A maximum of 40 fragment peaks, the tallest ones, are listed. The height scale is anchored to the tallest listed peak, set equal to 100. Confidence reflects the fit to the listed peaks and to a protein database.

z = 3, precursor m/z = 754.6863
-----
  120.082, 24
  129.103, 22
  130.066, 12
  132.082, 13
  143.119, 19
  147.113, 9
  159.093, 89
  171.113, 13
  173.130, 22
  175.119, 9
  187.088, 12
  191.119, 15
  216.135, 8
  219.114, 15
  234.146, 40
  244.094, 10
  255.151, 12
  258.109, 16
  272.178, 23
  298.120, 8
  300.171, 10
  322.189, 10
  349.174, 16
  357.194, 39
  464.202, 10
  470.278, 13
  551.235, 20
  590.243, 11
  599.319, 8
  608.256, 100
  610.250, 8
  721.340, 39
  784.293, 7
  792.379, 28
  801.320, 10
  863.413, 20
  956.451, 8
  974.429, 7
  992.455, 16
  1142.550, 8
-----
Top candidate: AVWIEDQNWQEAALGSDDSK
ID confidence: 99%
Elemental formula: C98H144N26O36; Theoretical neutral mass: 2261.0237 Da; Explained intensity: 75%; Protein: Signal transducer and activator of transcription 2 (STAT2, P52630); Species: Homo sapiens; Precursor neutral mass: 2261.037 Da; Order taken from the database: A1-V2, D6-N8, W9-Q10
Peak labels: {"129.103": "y1-H2O", "143.119": "a2", "147.113": "y1", "159.093": "imm. W", "171.113": "b2", "216.135": "y2-H2O", "234.146": "y2", "244.094": "DQ internal", "258.109": "QE internal", "272.178": "WI-CO internal", "300.171": "WI internal", "349.174": "y3", "357.194": "b3", "464.202": "y4", "470.278": "b4", "551.235": "y5", "590.243": "y6-H2O", "599.319": "b5", "608.256": "y6", "721.340": "y7", "792.379": "y8", "863.413": "y9", "956.451": "b8", "992.455": "y10"}

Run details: Sample: Homo sapiens. The data were collected using HCD fragmentation.